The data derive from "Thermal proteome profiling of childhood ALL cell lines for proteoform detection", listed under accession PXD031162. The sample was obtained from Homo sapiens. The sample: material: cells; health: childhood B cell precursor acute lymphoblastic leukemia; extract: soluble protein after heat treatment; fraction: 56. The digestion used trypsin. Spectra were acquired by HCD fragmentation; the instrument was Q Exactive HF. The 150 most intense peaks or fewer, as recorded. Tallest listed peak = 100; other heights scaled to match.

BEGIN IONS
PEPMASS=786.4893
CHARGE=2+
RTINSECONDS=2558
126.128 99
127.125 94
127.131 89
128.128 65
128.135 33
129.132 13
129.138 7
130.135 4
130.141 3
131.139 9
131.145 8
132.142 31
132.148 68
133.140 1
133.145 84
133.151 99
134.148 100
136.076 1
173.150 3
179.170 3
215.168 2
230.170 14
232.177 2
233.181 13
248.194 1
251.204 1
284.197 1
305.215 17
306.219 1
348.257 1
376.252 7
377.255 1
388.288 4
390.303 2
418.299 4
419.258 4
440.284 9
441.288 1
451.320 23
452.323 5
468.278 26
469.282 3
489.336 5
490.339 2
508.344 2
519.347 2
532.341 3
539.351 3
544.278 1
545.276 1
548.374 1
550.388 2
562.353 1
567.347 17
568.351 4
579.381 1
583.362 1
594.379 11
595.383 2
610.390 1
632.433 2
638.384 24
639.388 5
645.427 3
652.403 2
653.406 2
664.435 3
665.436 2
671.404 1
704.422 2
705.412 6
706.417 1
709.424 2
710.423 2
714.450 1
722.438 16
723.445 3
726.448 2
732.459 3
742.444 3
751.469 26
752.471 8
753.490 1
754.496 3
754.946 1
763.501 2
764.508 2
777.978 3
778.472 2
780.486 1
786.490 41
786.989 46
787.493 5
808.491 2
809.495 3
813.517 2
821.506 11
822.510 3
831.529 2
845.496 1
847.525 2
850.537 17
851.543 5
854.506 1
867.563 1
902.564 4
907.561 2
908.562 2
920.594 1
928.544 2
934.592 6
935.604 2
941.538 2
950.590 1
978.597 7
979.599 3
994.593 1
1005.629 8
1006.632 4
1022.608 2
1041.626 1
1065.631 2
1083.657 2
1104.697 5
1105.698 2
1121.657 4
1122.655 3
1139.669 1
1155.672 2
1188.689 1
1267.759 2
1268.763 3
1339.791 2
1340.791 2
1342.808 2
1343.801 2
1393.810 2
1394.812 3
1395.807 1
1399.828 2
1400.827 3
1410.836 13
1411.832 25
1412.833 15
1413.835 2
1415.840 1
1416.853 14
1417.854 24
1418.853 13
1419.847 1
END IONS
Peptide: [TMTpro]-YVALVQE[Methyl]K[TMTpro]
Estimated probability: 0.70
Close rivals: [TMTpro]-YVAIVQE[Methyl]K[TMTpro], 0.20
Mass alone cannot separate the I and L versions.
Precursor neutral mass: 1570.964 Da
Ion assignments (best match):
- 126.128: reporter ion
- 127.125: reporter ion
- 127.131: reporter ion
- 128.128: reporter ion
- 128.135: reporter ion
- 129.132: reporter ion
- 129.138: reporter ion
- 130.135: reporter ion
- 130.141: reporter ion
- 131.139: reporter ion
- 131.145: reporter ion
- 132.142: reporter ion
- 132.148: reporter ion
- 133.140: reporter ion
- 133.145: reporter ion
- 133.151: reporter ion
- 134.148: reporter ion
- 136.076: imm Y
- 284.197: internal VAL
- 305.215: tag ion
- 306.219: tag ion 13C
- 440.284: a1
- 441.288: a1 13C
- 451.320: y1
- 452.323: y1 13C
- 468.278: b1
- 469.282: b1 13C
- 539.351: a2
- 567.347: b2
- 568.351: b2 13C
- 594.379: y2
- 595.383: y2 13C
- 610.390: a3
- 638.384: b3
- 639.388: b3 13C
- 704.422: y3-H2O
- 705.412: y3-NH3
- 706.417: y3-NH3 13C
- 722.438: y3
- 723.445: y3 13C
- 751.469: b4
- 752.471: b4 13C
- 777.978: precursor-NH3 2+
- 778.472: precursor-NH3 2+ 13C
- 786.490: precursor 2+
- 786.989: precursor 2+ 13C
- 787.493: precursor 2+ 13C2
- 821.506: y4
- 822.510: y4 13C
- 850.537: b5
- 851.543: b5 13C
- 934.592: y5
- 935.604: y5 13C
- 978.597: b6
- 979.599: b6 13C
- 1005.629: y6
- 1006.632: y6 13C
- 1104.697: y7
- 1105.698: y7 13C
- 1121.657: b7
- 1122.655: b7 13C